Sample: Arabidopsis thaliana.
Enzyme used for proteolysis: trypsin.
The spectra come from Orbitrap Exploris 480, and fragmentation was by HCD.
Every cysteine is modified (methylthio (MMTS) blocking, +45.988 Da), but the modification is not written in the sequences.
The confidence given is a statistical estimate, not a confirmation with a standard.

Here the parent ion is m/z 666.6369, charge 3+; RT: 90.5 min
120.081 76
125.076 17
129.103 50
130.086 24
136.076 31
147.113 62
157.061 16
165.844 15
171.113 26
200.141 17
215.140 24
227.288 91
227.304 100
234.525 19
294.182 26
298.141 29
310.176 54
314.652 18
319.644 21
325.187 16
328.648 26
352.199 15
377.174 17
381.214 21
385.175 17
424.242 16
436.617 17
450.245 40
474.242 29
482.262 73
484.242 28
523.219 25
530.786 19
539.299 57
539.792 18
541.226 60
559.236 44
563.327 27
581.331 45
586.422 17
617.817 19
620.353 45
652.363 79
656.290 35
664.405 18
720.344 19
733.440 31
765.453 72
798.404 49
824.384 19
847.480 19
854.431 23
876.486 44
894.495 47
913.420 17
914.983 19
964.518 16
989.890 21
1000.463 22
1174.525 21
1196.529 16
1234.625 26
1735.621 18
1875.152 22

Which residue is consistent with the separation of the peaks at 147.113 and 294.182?
The two peaks differ by 147.069; this matches phenylalanine (F), residue mass 147.068.

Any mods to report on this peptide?
No modifications to list.

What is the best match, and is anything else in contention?
PAESSSPPASSSDFEDLFK [99%]

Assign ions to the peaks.
imm. F at 120.081, y1-18 at 129.103, y1-17 at 130.086, y1 at 147.113, y2 at 294.182, b3 at 298.141, b4 at 385.175, b6-18 at 541.226, b6 at 559.236, b7 at 656.290, y13^2 at 720.344, y6 at 798.404, b9 at 824.384, y8 at 1000.463, y10 at 1174.525

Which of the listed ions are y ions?
y1, y2, y6, y8, y10 and y13.

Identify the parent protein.
ADP-ribosylation factor GTPase-activating protein AGD5 (AGD5, Q9FL69), residues 280 to 298; it is shared, with other genes numbering 3.

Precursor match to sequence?
Compared with the calculated m/z (666.6373), the error amounts to -0.7 ppm.

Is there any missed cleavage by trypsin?
No.